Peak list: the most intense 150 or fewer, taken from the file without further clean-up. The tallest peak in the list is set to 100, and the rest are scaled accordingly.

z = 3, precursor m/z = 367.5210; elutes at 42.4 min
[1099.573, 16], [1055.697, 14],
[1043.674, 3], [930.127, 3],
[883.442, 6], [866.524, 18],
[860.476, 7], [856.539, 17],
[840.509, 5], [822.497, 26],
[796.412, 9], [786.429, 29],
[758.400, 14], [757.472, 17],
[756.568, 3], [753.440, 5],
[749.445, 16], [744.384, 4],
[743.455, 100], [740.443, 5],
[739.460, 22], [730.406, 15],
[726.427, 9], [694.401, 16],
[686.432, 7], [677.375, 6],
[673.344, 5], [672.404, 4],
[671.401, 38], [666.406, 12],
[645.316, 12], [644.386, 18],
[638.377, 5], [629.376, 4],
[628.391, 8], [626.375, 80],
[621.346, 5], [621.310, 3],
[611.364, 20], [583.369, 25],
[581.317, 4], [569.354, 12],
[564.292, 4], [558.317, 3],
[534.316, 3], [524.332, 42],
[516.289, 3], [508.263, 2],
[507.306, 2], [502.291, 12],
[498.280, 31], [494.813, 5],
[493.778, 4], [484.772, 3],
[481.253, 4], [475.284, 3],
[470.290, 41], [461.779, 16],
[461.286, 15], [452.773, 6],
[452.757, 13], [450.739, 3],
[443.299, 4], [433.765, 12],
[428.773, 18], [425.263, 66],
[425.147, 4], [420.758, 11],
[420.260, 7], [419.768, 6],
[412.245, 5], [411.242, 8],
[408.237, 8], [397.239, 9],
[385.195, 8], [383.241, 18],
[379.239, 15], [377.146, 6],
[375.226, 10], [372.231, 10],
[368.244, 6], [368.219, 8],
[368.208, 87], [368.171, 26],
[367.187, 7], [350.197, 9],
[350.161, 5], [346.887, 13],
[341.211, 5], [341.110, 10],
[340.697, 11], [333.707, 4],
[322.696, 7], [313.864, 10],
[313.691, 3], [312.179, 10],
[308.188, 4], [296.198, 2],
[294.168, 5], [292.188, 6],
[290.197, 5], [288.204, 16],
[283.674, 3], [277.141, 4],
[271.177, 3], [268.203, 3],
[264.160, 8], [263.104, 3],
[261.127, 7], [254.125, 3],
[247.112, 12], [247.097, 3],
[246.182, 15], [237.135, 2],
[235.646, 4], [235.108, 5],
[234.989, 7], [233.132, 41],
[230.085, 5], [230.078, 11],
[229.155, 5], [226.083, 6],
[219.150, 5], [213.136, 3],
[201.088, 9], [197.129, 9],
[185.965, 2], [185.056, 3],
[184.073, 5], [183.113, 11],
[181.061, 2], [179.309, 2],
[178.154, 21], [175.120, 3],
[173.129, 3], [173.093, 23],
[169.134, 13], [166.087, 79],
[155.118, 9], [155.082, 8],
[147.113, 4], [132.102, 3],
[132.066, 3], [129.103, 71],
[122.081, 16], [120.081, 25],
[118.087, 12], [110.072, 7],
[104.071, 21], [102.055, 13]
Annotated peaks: 132.102 -> y1 +I, 288.204 -> y2 +R, 425.263 -> y3 +H, 213.136 -> y3++, 524.332 -> y4 +V, 671.401 -> y5 +F, 786.429 -> y6 +D, 450.739 -> y7++ +N, 201.088 -> b2 +AE, 271.177 -> y2-NH3, 408.237 -> y3-NH3, 507.306 -> y4-NH3, 883.442 -> y7-NH3, 173.093 -> a2, 102.055 -> immonium E, 110.072 -> immonium H, 120.081 -> immonium F, 672.404 -> y5 isotope
Potential peptides:
1. AENDFVHRI	99%
Modified residues: none; Molecular formula: C48H73N15O15; Precursor mass error: +0.1 ppm; Intensity explained: 16%; Cleavages seen: 7 of 8; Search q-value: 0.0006; Protein match: R3H and coiled-coil domain-containing protein 1 (R3HCC1, Q9Y3T6); Measured neutral mass: 1099.541 Da; Stretches of unproven order: A1-E2

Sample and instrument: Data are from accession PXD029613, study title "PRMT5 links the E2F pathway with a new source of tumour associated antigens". The biological material was derived from Homo sapiens. Sample details: strain: HCT116; material: colon cancer cells. Was there a digestion step? No, the peptides were measured without protease treatment. MS/MS acquired on Orbitrap Fusion Lumos.